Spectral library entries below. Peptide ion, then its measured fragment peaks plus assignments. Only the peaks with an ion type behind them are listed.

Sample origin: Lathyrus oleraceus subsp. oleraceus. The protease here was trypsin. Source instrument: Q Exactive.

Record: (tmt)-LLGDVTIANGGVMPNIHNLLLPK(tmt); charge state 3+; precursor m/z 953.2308
473.329 (1000) = y2
230.170 (550) = intact tag
828.505 (449) = b6
628.386 (364) = b4
110.071 (357) = imm. H
376.276 (255) = y1
212.103 (217) = PN internal
586.415 (213) = y3
941.592 (205) = b7
727.457 (168) = b5
810.491 (156) = b6-H2O
343.254 (154) = b1
315.260 (114) = a1
252.109 (113) = HN internal
365.194 (108) = NIH internal
1183.689 (106) = b10
1012.628 (105) = b8
1240.714 (104) = b11
1339.778 (85) = b12
456.338 (81) = b2
923.576 (81) = b7-H2O
699.497 (69) = y4
325.187 (62) = PNI internal
689.370 (55) = PNIHNL internal
576.288 (53) = PNIHN internal
812.579 (52) = y5
926.624 (47) = y6
478.276 (42) = IHNL internal
228.135 (38) = NI internal
251.151 (35) = IH internal
200.139 (34) = NI-CO internal
ID confidence: 99%